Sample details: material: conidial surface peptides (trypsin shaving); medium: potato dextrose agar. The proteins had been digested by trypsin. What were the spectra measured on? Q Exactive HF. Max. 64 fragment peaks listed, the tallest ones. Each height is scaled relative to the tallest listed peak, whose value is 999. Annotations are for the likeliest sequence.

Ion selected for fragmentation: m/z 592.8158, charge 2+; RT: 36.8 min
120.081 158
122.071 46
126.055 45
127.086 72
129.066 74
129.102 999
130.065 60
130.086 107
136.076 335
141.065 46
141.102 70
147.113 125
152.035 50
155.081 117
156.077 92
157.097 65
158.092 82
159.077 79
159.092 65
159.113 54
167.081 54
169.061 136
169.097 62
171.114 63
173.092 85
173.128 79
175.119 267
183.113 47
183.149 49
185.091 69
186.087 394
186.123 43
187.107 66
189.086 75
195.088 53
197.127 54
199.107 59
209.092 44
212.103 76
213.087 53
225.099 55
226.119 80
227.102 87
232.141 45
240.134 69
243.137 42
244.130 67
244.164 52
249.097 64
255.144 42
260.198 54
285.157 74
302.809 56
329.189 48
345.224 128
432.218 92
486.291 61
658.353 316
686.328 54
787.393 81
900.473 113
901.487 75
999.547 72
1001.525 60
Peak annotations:
175.119 → y1
345.224 → y3
658.353 → y6
787.393 → y7
900.473 → y8
999.547 → y9
186.087 → b2
285.157 → b3
169.061 → b2-17
158.092 → a2
Possible sequences:
* GQVLEPTDVAR - 0.99
Formula: C50H85N15O18
Precursor mass error: -2.2 ppm
Intensity explained: 26%
Bond coverage: 6 of 10
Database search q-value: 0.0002